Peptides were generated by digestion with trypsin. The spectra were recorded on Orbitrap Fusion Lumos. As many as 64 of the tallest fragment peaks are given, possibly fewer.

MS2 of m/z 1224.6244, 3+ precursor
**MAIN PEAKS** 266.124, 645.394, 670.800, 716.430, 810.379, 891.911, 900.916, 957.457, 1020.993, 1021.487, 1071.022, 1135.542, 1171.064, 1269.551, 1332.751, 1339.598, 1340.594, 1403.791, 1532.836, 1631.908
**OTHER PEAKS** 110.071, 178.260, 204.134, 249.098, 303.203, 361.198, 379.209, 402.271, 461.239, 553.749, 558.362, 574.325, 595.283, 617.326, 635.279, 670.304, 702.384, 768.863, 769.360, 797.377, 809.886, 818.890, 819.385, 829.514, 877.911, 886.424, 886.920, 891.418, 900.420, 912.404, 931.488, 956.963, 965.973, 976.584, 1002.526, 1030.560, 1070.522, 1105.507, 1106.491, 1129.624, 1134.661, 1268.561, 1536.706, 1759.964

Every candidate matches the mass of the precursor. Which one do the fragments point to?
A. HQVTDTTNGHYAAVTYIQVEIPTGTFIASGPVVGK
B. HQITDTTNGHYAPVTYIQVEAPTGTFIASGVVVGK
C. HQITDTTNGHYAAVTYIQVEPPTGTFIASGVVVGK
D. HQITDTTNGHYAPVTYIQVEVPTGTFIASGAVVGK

Choice B, HQITDTTNGHYAPVTYIQVEAPTGTFIASGVVVGK.

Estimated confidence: 99%
Annotation:
* 110.07 = imm. H
* 204.13 = y2
* 249.10 = b2-NH3
* 266.12 = b2
* 303.20 = y3
* 361.20 = b3-H2O
* 379.21 = b3
* 402.27 = y4
* 461.24 = PVTY internal
* 558.36 = y6
* 574.33 = PVTYI internal
* 595.28 = b5
* 617.33 = PTGTFI internal
* 645.39 = y7
* 670.30 = b12++
* 702.38 = PVTYIQ internal
* 716.43 = y8
* 797.38 = b7
* 809.89 = b15-H2O++
* 810.38 = b15-NH3++
* 818.89 = b15++
* 819.39 = b15++ M+1
* 829.51 = y9
* 891.42 = b16-H2O++
* 891.91 = b16-NH3++
* 900.42 = b16++
* 956.96 = b17++
* 957.46 = b17++ M+1
* 976.58 = y10
* 1020.99 = b18++
* 1021.49 = b18++ M+1
* 1070.52 = b19++
* 1071.02 = b19++ M+1
* 1105.51 = b10
* 1134.66 = y12
* 1268.56 = b11
* 1332.75 = y14
* 1339.60 = b12
* 1403.79 = y15
* 1532.84 = y16
* 1631.91 = y17
* 1759.96 = y18